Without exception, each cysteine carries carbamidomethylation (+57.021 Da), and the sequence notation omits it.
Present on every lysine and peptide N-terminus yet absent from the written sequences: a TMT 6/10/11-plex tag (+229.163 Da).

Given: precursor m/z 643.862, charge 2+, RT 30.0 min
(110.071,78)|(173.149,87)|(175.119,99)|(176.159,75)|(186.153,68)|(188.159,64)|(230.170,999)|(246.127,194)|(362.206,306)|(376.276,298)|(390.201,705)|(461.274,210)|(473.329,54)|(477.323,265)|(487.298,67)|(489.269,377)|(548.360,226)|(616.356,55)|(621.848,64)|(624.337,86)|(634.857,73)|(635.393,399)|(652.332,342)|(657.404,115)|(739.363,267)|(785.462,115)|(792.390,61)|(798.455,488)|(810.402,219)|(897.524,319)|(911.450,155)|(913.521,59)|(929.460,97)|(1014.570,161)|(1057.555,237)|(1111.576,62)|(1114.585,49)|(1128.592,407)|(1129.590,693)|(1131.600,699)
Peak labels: y1 +K (376.28), y2 +T (477.32), y3 +A (548.36), y4 +S (635.39), y5 +Y (798.46), y6 +V (897.52), b1 +C (390.20), b2 +V (489.27), b3 +Y (652.33), b4 +S (739.36), b5 +A (810.40), b6 +T (911.45), b5-H2O (792.39), a1 (362.21), a2 (461.27), a3 (624.34), prec-H2O++ (634.86), whole tag (230.17)
Likeliest peptide: CVYSATK
Reliability: confident
Alternative assignments: none
Modified residues: only the fixed ones
Theoretical neutral mass: 1285.7106 Da
Explained intensity: 62%
Cleavages seen: 6 of 6
Source protein: Dehydrogenase/reductase SDR family member 6 (Bdh2, Q8JZV9)
Neutral mass: 1285.709 Da
Residues the ladder does not order: none

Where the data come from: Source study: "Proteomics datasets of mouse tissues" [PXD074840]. The biological source of the sample is Mus musculus. The sample: strain: C57BL/6N; sex: male and female mixed in TMT set. Protease: trypsin. Fragmentation: HCD; instrument: Orbitrap Exploris 240.